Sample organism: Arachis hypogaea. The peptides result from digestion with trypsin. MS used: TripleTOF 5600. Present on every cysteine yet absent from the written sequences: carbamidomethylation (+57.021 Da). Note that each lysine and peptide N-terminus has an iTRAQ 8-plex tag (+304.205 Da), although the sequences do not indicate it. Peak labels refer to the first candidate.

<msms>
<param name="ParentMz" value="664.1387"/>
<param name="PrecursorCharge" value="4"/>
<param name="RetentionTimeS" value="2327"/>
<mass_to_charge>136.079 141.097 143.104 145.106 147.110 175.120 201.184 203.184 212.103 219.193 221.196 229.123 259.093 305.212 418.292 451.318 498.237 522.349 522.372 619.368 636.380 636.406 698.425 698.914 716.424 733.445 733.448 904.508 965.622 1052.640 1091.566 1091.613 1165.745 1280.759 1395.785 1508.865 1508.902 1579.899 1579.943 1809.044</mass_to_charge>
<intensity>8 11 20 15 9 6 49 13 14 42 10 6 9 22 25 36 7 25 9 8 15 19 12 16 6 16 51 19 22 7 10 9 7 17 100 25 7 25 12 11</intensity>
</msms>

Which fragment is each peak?
mz,ion
212.103,int. PN
305.212,tag ion
418.292,b1+
451.318,y1+
522.349,y2+
619.368,y3-NH3+
636.406,y3+
716.424,y4-NH3+
733.448,y4+
904.508,b11++
965.622,b3+
1052.640,b4+
1165.745,b5+
1280.759,b6+
1395.785,b7+
1508.865,b8+
1579.899,b9+

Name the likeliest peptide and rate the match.
* IKDSLDDLALDIPNAK: 99%

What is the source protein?
MI domain-containing protein (Ahy_B01g054119, A0A445ATC1), residues 663 to 678 (other genes whose proteins hold it: 1).